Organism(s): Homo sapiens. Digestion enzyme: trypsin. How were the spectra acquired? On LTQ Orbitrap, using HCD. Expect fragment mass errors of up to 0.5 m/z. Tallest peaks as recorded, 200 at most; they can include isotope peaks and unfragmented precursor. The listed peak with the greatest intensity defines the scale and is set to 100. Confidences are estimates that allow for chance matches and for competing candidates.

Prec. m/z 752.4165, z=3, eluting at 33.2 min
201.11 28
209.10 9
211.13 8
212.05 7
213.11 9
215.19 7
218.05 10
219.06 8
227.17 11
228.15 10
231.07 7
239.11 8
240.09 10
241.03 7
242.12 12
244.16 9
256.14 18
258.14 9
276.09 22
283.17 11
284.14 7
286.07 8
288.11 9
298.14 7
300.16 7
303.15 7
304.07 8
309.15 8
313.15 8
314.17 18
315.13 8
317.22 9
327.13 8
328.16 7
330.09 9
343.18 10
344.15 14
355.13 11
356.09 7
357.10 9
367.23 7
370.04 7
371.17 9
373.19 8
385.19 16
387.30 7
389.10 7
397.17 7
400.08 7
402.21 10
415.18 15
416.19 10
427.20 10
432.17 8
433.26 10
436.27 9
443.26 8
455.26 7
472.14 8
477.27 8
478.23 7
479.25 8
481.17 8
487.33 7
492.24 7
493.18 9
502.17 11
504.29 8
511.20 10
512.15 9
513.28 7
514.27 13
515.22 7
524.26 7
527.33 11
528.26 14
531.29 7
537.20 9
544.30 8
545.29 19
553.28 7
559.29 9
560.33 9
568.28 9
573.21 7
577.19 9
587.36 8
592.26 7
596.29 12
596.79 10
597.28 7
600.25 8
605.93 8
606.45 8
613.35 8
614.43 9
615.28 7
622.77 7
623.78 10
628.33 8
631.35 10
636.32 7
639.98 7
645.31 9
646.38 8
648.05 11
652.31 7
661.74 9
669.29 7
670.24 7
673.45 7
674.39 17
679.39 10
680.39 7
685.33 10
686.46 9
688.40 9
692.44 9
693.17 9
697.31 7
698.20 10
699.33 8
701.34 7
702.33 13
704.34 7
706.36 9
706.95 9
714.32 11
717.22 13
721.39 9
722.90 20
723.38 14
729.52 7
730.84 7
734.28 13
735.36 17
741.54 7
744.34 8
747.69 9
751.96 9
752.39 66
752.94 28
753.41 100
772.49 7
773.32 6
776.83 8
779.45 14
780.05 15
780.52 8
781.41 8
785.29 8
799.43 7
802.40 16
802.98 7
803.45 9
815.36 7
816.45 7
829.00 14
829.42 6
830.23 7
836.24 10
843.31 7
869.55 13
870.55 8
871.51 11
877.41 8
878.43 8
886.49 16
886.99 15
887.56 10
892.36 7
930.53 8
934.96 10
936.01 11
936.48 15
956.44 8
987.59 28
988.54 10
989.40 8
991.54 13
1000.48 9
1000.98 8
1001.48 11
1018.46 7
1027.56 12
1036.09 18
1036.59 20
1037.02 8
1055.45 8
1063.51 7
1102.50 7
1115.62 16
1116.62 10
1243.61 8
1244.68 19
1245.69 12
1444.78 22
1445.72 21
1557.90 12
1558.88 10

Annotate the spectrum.
256.14 (b3) | 304.07 (y2) | 367.23 (b4-H2O) | 385.19 (b4) | 528.26 (y4-NH3 or b15+++) | 545.29 (y4) | 622.77 (y10++) | 674.39 (y5) | 679.39 (y11++) | 722.90 (y12++) | 779.45 (y13++) | 802.40 (y6) | 829.00 (y14++) | 886.49 (y15++) | 930.53 (y7) | 936.48 (y16++) | 987.59 (y8) | 988.54 (y8 iso1) | 1000.48 (y17++) | 1036.09 (y18++) | 1115.62 (y9) | 1116.62 (y9 iso1) | 1244.68 (y10) | 1245.69 (y10 iso1) | 1444.78 (y12) | 1445.72 (y12 iso1) | 1557.90 (y13) | 1558.88 (y13 iso1)

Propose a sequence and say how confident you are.
ALAEVDVISLEQGKKEQIER [high]

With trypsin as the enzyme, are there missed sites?
2, located after K14 and K15.

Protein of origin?
WD repeat-containing protein 46 (WDR46, O15213), residues 520 to 539.

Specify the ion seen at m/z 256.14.
The ion observed at m/z 256.14 is b3. It represents the first 3 residues (ALA), charge 1+.